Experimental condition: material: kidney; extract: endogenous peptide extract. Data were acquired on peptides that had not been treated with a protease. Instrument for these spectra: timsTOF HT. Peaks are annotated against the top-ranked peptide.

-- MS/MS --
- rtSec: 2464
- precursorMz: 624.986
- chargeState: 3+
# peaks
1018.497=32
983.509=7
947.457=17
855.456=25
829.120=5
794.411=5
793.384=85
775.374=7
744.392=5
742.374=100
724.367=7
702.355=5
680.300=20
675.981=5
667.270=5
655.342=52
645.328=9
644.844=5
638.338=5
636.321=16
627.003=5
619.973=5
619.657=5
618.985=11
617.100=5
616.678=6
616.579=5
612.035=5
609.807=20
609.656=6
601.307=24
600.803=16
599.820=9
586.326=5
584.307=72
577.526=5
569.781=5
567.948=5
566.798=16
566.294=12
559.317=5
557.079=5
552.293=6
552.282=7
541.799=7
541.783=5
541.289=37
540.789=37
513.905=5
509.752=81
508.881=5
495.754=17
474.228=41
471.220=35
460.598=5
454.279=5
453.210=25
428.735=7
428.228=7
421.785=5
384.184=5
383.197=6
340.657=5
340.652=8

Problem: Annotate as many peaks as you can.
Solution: y3 +DLH at 384.184, y4 +S at 471.220, y5 +L at 584.307, y6 +A at 655.342, y7 +S at 742.374, y8 +L at 855.456, y8++ at 428.228, y10 +GA at 983.509, y11++ +P at 540.789, y18+++ at 601.307, b7 at 680.300, b7++ at 340.652, b8 +L at 793.384, b10 +PG at 947.457, b10++ at 474.228, b11 +A at 1018.497, b11++ at 509.752, b12++ +L at 566.294, b13++ +S at 609.807, b14++ +A at 645.328, y4-H2O at 453.210, y7-H2O at 724.367, b8-H2O at 775.374, b13-H2O++ at 600.803, b14-H2O++ at 636.321, precursor-H2O+++ at 618.985, y11++ isotope at 541.289, b12++ isotope at 566.798

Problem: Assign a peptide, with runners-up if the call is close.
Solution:
- AAGHLDDLPGALSALSDLH | 0.99